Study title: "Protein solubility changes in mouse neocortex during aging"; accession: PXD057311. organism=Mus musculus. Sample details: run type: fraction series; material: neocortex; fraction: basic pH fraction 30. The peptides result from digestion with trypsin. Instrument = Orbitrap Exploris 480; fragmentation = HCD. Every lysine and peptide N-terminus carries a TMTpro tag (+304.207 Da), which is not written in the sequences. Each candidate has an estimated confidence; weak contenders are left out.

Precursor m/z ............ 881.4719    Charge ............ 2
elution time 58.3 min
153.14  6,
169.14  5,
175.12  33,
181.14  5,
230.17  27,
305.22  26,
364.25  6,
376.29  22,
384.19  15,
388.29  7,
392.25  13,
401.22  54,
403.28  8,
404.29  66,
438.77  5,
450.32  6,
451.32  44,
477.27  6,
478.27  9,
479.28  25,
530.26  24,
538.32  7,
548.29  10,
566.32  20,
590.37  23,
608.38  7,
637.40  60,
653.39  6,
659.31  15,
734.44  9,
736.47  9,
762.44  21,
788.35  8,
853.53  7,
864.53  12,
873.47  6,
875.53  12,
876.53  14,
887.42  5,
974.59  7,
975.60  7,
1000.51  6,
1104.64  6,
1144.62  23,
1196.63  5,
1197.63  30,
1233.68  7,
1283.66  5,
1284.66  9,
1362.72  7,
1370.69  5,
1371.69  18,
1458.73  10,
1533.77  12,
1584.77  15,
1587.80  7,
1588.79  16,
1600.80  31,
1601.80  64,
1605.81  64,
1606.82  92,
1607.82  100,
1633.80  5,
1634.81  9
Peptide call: SSSPVLVEEEPER (prob. 99%)
Elemental formula: C69[13C]7H125N17[15N]2O28 | Theoretical neutral mass: 1760.9117 Da | Precursor mass error: +10.0 ppm | Bond coverage: 10 of 12 | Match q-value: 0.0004 | Source protein: Phosphatase and actin regulator 4 (Phactr4, Q501J7) | Location: 116-128 | Protein's organism: Mus musculus | Precursor neutral mass: 1760.929 Da | Order not fixed by the main ion series: P4-V5, P11-E12
Labelled peaks: y1 at 175.12 | cleaved tag at 305.22 | a1 at 364.25 | y3-NH3 at 384.19 | b1 at 392.25 | y3 at 401.22 | b2 at 479.28 | y4 at 530.26 | a3 at 538.32 | b3 at 566.32 | y5 at 659.31 | a5 at 734.44 | b5 at 762.44 | y6 at 788.35 | b6 at 875.53 | y7 at 887.42 | b7 at 974.59 | b7 13C at 975.60 | y8 at 1000.51 | y10 at 1196.63 | y11 at 1283.66 | y12 at 1370.69